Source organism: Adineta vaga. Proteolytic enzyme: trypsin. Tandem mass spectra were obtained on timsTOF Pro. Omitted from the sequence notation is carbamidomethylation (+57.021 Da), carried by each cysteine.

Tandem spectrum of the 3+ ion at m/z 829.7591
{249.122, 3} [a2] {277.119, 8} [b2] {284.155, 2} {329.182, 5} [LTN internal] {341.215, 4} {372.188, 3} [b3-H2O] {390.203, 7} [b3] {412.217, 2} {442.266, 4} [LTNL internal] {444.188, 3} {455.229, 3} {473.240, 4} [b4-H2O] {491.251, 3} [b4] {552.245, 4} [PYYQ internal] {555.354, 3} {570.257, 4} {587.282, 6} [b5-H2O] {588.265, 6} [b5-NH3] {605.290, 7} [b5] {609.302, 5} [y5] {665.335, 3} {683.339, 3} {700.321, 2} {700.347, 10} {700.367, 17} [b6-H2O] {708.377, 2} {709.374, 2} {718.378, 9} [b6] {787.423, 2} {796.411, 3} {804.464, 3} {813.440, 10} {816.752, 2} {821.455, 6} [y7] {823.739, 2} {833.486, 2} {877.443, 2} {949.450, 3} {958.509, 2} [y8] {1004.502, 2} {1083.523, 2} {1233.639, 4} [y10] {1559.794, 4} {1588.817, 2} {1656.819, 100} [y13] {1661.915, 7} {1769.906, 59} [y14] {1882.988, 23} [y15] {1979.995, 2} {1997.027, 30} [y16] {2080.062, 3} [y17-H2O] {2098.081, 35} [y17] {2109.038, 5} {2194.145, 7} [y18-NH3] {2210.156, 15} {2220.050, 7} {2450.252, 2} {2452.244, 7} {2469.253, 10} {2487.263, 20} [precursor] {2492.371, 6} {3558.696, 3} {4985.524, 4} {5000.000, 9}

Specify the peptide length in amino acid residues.
A total of 20 residues.

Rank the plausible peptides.
#1 EFLTNLLPYYQFHIVTFGER: firm, 99%

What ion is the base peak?
m/z 1656.819 corresponds to y13, i.e. the last 13 residues (PYYQFHIVTFGER), charge 1+.

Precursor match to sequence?
The calculated m/z is 829.7618, so the error is -3.2 ppm.

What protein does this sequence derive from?
Protein-serine/threonine phosphatase (EDS130_LOCUS5323, A0A813TCS7, Adineta ricciae), residues 1524 to 1543; number of other genes with the same peptide: 2.